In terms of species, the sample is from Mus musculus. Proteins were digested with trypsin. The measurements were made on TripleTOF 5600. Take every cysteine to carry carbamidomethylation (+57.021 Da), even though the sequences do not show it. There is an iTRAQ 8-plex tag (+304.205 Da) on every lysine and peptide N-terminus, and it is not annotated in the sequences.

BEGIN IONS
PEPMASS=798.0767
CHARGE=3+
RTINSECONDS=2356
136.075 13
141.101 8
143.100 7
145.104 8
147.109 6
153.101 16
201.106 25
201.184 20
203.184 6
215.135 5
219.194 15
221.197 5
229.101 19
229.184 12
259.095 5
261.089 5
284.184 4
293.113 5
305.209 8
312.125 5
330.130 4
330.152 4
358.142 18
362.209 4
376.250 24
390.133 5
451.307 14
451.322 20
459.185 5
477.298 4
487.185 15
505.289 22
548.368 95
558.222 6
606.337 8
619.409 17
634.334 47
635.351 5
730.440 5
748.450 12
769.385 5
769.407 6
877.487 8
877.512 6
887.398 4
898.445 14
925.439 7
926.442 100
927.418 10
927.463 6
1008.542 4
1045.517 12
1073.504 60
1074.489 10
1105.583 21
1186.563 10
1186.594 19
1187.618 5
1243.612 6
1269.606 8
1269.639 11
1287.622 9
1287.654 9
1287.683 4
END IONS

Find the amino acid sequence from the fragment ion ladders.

For the precursor at m/z 798.0767 in charge state 3+, the neutral mass is 2391.208 Da.

We read the y series from the C-terminus, starting from water plus a proton (19.018):
y1 451.322: +432.304 = K(+304.21)
y2 548.368: +97.046 = P
y3 619.409: +71.041 = A
y4 748.450: +129.041 = E
y5 877.487: +129.037 = E
y6 1008.542: +131.055 = M
y7 1105.583: +97.041 = P
Delta (MH+ - last y): 1286.63 = unidentified residues

b ions in order from the N-terminus, measured from a proton (1.007):
b1 376.250: +375.243 = A with the terminal +304.21
b2 505.289: +129.039 = E
b3 634.334: +129.045 = E
b5 926.442: +292.108 = possibly E + Y (order not shown)
b6 1073.504: +147.062 = F
b7 1186.594: +113.090 = L/I
b8 1287.654: +101.060 = T

Result: AEE[292.108]FLTPMEEAPK, incomplete where a mass is shown. Each L may be isoleucine.

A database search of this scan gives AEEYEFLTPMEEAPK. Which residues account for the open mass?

292.108 Da is YE, whose residues add up to 292.106.
Calculated mass 2391.213 Da; observed 2391.208 Da.

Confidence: very strong, 99%
Peaks accounted for: 926.442 = b5, 548.368 = y2, 1073.504 = b6, 634.334 = b3, 201.106 = internal-PM-CO, 376.250 = b1, 505.289 = b2, 1105.583 = y7, 451.322 = y1, 229.101 = internal-PM, 1186.594 = b7, 358.142 = internal-PME, 619.409 = y3, 487.185 = internal-PMEE, 898.445 = a5, 136.075 = imm Y, 1045.517 = a6, 748.450 = y4, 1269.639 = b8-H2O, 1287.654 = b8, 877.487 = y5, 606.337 = a3, 558.222 = internal-PMEEA, 261.089 = internal-ME, 293.113 = internal-EY, 730.440 = y4-H2O, 390.133 = internal-MEE, 477.298 = a2, 330.130 = internal-EEA, 1008.542 = y6, 362.209 = internal-FLT